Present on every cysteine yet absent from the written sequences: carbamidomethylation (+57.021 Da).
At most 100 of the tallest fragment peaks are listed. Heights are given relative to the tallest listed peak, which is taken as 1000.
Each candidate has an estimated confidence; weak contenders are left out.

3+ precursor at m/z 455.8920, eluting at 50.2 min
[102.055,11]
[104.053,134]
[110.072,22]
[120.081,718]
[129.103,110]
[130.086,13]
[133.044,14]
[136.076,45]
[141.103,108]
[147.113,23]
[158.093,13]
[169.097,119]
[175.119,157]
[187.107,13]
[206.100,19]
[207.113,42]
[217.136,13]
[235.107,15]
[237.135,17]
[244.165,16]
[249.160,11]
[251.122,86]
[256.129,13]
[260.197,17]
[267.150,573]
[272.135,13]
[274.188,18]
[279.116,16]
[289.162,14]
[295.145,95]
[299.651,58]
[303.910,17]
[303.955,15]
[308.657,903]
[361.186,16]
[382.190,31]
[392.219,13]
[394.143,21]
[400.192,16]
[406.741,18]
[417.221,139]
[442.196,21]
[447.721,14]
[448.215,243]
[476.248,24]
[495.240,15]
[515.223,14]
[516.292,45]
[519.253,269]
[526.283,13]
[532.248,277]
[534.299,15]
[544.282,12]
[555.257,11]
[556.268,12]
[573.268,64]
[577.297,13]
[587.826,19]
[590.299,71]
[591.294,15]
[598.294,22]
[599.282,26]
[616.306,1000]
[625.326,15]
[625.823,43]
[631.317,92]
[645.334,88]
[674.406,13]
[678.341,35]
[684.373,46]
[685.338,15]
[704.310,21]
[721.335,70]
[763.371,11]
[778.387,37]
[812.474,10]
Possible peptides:
* KEAFNMIDQNR, probability 0.99
Formula: C57H92N18O19S
Share of listed intensity explained: 29%
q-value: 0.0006
Observed mass: 1364.654 Da
Specificity: one end was not made by the enzyme
Matched peaks:
m/z 102.055: E immonium
m/z 104.053: M immonium
m/z 120.081: F immonium
m/z 158.093: y1-NH3
m/z 175.119: y1
m/z 272.135: y2-NH3
m/z 289.162: y2
m/z 400.192: y3-NH3
m/z 417.221: y3
m/z 476.248: b4
m/z 515.223: y4-NH3
m/z 532.248: y4
m/z 573.268: b5-NH3
m/z 590.299: b5
m/z 645.334: y5
m/z 704.310: b6-NH3
m/z 721.335: b6

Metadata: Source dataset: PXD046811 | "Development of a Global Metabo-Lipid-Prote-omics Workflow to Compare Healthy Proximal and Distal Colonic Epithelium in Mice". Sample: Mus musculus. Experimental condition: genotype: wild type; health: healthy. Peptides were produced with trypsin as the protease. MS/MS on Q Exactive HF-X, fragmentation by HCD.